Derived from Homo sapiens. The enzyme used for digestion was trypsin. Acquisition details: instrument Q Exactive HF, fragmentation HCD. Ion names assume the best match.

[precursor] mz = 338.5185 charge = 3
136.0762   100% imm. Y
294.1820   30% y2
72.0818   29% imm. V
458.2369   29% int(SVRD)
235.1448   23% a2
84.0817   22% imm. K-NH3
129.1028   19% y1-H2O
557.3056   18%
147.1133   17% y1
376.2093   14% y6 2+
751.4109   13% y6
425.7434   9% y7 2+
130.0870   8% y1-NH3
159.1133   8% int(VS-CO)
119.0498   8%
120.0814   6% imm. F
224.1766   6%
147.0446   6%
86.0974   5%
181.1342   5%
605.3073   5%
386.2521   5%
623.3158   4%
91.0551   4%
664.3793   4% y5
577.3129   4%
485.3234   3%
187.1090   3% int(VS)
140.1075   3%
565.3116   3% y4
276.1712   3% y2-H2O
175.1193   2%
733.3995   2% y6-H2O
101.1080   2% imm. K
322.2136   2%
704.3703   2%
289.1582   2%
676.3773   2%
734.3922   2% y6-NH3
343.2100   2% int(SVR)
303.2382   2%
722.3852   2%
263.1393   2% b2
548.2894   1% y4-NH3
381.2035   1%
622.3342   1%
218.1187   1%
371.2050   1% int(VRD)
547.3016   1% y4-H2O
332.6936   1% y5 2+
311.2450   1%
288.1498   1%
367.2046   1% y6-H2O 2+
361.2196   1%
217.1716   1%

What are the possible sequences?
YVSVRDFK
Est. probability: 0.99
Other possibilities: none close

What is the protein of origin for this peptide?
Activated RNA polymerase II transcriptional coactivator p15 (SUB1, P53999), residues 71 to 78.

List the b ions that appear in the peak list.
b2.

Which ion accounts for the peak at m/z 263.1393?
m/z 263.1393 = b2; the first 2 residues (YV), charge 1+.

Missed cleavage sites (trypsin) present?
1: after R5.